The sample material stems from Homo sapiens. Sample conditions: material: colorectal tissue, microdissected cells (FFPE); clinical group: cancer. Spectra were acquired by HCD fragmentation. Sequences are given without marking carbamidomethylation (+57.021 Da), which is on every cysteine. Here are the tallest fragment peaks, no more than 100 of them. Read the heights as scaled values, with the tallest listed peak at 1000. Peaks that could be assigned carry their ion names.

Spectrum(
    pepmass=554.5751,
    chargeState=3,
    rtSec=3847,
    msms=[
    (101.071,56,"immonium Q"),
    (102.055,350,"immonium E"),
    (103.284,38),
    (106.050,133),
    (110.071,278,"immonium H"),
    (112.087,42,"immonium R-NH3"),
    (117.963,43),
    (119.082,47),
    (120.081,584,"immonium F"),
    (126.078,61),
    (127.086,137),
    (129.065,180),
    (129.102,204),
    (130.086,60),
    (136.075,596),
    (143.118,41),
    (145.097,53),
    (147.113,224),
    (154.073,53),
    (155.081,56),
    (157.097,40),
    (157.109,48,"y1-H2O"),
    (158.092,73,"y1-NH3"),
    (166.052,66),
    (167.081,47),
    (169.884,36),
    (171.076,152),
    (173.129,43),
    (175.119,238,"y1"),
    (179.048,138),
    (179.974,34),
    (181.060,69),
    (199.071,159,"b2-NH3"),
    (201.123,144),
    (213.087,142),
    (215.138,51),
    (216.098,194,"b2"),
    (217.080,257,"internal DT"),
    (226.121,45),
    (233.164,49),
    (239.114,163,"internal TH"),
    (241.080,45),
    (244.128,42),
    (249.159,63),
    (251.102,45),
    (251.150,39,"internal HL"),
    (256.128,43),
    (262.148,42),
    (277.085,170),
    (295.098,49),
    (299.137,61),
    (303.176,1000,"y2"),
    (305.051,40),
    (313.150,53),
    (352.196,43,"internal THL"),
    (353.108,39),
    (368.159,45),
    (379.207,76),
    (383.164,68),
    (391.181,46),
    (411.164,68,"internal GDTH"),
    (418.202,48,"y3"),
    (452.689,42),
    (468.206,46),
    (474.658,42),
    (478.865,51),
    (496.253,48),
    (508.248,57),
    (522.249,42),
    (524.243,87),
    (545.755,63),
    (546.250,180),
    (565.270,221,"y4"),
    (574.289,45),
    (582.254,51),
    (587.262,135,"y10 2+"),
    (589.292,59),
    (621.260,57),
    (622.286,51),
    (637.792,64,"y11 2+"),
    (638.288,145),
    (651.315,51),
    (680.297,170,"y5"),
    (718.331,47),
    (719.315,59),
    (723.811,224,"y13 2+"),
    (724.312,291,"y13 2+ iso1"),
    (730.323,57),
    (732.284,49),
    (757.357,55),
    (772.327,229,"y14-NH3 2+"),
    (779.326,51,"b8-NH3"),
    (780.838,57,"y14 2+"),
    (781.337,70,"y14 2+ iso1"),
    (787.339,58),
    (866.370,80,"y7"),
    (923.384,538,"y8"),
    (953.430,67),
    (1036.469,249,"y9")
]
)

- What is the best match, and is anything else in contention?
  TNGDTHLGGEDFDQR
Probability correct: 99%
Not ruled out: none

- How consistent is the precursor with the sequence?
  Theoretical m/z = 554.5765, thus error = -2.6 ppm.

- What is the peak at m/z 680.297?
  The signal at m/z 680.297 is annotated y5: the last 5 residues (DFDQR), charge 1+.